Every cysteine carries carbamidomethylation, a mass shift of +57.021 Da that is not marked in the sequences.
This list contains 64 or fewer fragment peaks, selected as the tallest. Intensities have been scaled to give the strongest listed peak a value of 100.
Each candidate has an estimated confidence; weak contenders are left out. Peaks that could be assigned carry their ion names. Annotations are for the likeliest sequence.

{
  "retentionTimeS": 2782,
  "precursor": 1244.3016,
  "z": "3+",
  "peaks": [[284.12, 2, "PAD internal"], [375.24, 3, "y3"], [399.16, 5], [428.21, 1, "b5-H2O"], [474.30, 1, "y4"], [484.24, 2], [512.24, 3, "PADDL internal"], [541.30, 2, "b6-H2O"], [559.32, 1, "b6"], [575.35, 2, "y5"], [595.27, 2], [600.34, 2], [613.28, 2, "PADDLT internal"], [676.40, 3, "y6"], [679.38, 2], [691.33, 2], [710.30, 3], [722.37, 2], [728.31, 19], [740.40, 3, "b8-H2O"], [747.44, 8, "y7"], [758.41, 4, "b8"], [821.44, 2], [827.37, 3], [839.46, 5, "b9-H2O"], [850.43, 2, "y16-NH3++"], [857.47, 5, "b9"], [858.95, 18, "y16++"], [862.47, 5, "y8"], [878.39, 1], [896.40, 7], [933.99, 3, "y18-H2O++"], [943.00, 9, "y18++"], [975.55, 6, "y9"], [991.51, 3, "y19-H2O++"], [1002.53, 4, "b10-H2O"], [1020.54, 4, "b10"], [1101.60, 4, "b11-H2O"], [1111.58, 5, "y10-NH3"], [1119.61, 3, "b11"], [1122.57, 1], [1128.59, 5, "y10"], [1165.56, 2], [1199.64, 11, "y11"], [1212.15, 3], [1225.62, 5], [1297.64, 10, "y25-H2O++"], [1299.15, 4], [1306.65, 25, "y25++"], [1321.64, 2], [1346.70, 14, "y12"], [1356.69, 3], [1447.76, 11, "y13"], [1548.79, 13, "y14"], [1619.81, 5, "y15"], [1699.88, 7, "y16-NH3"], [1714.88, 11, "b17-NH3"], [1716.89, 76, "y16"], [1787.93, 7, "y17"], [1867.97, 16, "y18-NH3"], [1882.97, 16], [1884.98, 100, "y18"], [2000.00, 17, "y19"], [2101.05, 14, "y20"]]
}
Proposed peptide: GSITSIQAVYVPADDLTDPAPATTFAH[Oxidation]LDATTVLSR, probability 0.90
Monoisotopic mass: 3729.8738 Da; Precursor error: +2.5 ppm; Matched intensity: 84%; Bonds covered: 23 of 35; Protein: ATP synthase subunit beta, chloroplastic (atpB, P19366); Position in protein: 319-354; Order not shown by the fragments: G1-I6, Q7-A8, P12-L16, L34-R36

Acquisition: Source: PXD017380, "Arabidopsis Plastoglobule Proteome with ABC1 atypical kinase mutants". In terms of species, the sample is from Arabidopsis thaliana. Experimental condition: strain: Col-0; time: 2.5 weeks growth; medium: soil, 16 hour photoperiod. Protein cleavage by trypsin. What were the spectra measured on? Q Exactive.